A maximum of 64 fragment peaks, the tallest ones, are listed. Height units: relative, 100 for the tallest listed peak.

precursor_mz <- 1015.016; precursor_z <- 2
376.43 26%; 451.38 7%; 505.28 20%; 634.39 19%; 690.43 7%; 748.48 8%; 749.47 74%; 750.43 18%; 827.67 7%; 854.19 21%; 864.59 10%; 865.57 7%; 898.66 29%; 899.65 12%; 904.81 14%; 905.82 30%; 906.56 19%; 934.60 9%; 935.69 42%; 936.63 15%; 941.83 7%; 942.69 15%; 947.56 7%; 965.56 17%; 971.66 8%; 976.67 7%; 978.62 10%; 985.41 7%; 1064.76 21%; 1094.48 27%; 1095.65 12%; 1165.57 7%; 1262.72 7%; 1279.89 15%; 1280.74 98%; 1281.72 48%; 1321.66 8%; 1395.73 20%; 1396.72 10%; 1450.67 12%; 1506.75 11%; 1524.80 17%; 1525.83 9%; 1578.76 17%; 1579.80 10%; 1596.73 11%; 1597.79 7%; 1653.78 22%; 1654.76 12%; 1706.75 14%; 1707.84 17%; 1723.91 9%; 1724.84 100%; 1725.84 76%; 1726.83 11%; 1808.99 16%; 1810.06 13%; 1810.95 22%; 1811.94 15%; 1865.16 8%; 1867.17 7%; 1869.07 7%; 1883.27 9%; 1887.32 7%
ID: [iTRAQ8plex]-AEEDSEEAREQK[iTRAQ8plex]
Confidence: very strong, 99%
PTMs: an iTRAQ 8-plex tag on the N-terminus and an iTRAQ 8-plex tag on K12
Molecular formula: C69[13C]14H137N23[15N]2O33
Theoretical neutral mass: 2028.0221 Da
Share of listed intensity explained: 53%
From protein: Hsp90 co-chaperone Cdc37 (Cdc37, Q63692)
Precursor neutral mass: 2028.017 Da
Order taken from the database: S5-E6
Annotation: 1280.74 [y(8)], 749.47 [b(4)], 1281.72 [y(8) M+1], 935.69 [y(5)], 1094.48 [b(7)], 376.43 [b(1)], 1653.78 [y(11)], 1064.76 [y(6)], 505.28 [b(2)], 1395.73 [y(9)], 634.39 [b(3)], 750.43 [b(4) M+1], 1524.80 [y(10)], 965.56 [b(6)], 1578.76 [b(11)], 936.63 [y(5) M+1], 1654.76 [y(11) M+1], 1450.67 [b(10)], 1095.65 [b(7) M+1], 1506.75 [y(10)-H2O], 1396.72 [y(9) M+1], 864.59 [y(4)], 1579.80 [b(11) M+1], 1525.83 [y(10) M+1], 1321.66 [b(9)], 1165.57 [b(8)], 947.56 [b(6)-H2O], 1262.72 [y(8)-H2O], 827.67 [y(11)^2], 451.38 [y(1)], 690.43 [y(3)-H2O]

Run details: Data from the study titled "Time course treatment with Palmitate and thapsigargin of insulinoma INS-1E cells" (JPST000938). This sample is of Rattus rattus origin. The sample: material: INS-1E insulinoma cells; strain: INS-1E. Enzymatic digestion was performed using trypsin. The spectra come from LTQ Orbitrap Velos, and fragmentation was by CID. Fragments were measured at unit resolution, so match them within 0.5 m/z.